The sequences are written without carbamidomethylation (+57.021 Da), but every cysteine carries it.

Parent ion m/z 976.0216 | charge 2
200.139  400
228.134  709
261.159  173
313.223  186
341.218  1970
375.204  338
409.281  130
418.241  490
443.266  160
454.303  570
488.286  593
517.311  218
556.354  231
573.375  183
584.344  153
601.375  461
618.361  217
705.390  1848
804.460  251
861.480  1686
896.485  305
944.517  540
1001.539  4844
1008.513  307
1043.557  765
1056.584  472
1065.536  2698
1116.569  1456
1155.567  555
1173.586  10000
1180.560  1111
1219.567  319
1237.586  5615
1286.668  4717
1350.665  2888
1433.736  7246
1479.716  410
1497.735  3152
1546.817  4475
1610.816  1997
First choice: NLIIFLGDGM(+15.99)GVSTVTAAR (prob. 99%)
Mods: oxidation on M10 | Elemental formula: C85H143N23O27S | Theoretical neutral mass: 1950.0244 Da | Error: +2.2 ppm | Explained intensity: 95% | Bond coverage: 14 of 18 | Observed mass: 1950.029 Da | Order not shown by the fragments: N1-L2, T16-R19
Annotated peaks: 418.241 (y4), 517.311 (y5), 618.361 (y6), 705.390 (y7), 804.460 (y8), 861.480 (y9), 1008.513 (y10), 1065.536 (y11), 1180.560 (y12), 1237.586 (y13), 1350.665 (y14), 1497.735 (y15), 1610.816 (y16), 228.134 (b2), 341.218 (b3), 454.303 (b4), 601.375 (b5), 944.517 (y10-CH4SO), 1001.539 (y11-CH4SO), 1116.569 (y12-CH4SO), 1173.586 (y13-CH4SO), 1219.567 (y13-H2O), 1286.668 (y14-CH4SO), 1433.736 (y15-CH4SO), 1479.716 (y15-H2O), 1546.817 (y16-CH4SO), 584.344 (b5-NH3), 200.139 (a2), 313.223 (a3), 573.375 (a5), 261.159 (IF internal)

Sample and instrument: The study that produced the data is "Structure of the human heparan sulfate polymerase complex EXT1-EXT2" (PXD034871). The sample analysed here came from Homo sapiens. The protease used was trypsin. Recorded on Q Exactive.